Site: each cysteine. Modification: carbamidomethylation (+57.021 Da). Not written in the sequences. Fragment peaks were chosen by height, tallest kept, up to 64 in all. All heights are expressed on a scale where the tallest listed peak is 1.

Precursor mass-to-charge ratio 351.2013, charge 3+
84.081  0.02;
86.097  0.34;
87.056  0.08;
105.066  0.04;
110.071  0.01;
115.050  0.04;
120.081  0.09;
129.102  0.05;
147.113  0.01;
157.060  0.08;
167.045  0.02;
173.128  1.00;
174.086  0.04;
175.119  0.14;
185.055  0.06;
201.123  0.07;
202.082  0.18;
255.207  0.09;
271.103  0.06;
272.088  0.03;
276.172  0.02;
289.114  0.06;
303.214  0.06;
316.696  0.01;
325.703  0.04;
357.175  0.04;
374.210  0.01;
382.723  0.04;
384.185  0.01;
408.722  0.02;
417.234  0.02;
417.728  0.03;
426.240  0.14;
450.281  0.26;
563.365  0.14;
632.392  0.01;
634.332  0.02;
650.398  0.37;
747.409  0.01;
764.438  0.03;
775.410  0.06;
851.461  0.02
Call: SISNSLFKR
Match confidence: confident, 99%
Chemical formula: C46H78N14O14
Mass error: -0.1 ppm
Matched intensity: 85%
Cleavages seen: 7 of 8
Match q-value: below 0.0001
Source protein: threonine--tRNA ligase (SMACR_03505, A0A8S8ZFC1)
Location: 104-112
Interpreted peaks:
imm. K-NH3	84.081
imm. L/I	86.097
imm. N	87.056
imm. F	120.081
a2	173.128
int SN-CO	174.086
y1	175.119
b2	201.123
int SN	202.082
int SNS-H2O	271.103
int FK	276.172
int SNS	289.114
y2	303.214
y5-H2O²⁺	316.696
y5²⁺	325.703
y6-NH3²⁺	374.210
y6²⁺	382.723
b4-H2O	384.185
y7-H2O²⁺	417.234
y7-NH3²⁺	417.728
y7²⁺	426.240
y3	450.281
y4	563.365
y5-H2O	632.392
y5	650.398
y6-NH3	747.409
y6	764.438

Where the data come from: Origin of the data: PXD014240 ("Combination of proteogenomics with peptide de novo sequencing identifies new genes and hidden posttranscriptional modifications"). The analysed material came from Sordaria macrospora. The sample: strain: R19027 (wild type); genotype: wild type; genome: PRJNA391581; material: mycelium; time: 7 days; medium: BMM liquid medium; method: trypsin digestion, pH 8. enzyme=trypsin.